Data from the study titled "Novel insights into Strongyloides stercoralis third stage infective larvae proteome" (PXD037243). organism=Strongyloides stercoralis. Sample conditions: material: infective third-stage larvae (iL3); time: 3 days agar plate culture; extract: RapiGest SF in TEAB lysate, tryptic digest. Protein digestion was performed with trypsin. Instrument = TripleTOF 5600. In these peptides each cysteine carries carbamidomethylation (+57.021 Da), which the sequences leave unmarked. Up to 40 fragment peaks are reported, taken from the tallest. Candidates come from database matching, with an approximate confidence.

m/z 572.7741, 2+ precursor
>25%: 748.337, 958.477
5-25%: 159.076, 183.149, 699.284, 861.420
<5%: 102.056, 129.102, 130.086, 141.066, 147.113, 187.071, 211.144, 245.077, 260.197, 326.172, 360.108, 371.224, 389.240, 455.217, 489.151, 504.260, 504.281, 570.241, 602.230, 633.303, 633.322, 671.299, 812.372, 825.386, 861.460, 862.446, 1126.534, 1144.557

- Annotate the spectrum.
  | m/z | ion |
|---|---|
| 147.113 | y1+ +K |
| 260.197 | y2+ +I |
| 389.240 | y3+ +E |
| 504.260 | y4+ +D |
| 633.303 | y5+ +E |
| 748.337 | y6+ +D |
| 861.420 | y7+ +L |
| 958.477 | y8+ +P |
| 187.071 | b2+ +GE |
| 129.102 | y1-H2O+ |
| 130.086 | y1-NH3+ |
| 371.224 | y3-H2O+ |
| 159.076 | a2+ |
| 183.149 | internal PL-CO |
| 211.144 | internal PL |
| 245.077 | internal DE |
| 326.172 | internal PLD |
| 455.217 | internal EPLD |
| 570.241 | internal PLDED |
| 699.284 | internal PLDEDE |
| 102.056 | immonium E |

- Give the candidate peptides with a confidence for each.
  GEPLDEDEIK
Match probability: 0.99

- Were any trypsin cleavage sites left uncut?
  Zero missed sites.

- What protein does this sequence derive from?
  Myosin regulatory light chain (A0A0K0E6E8), residues 145 to 154; number of other genes with the same peptide: 1.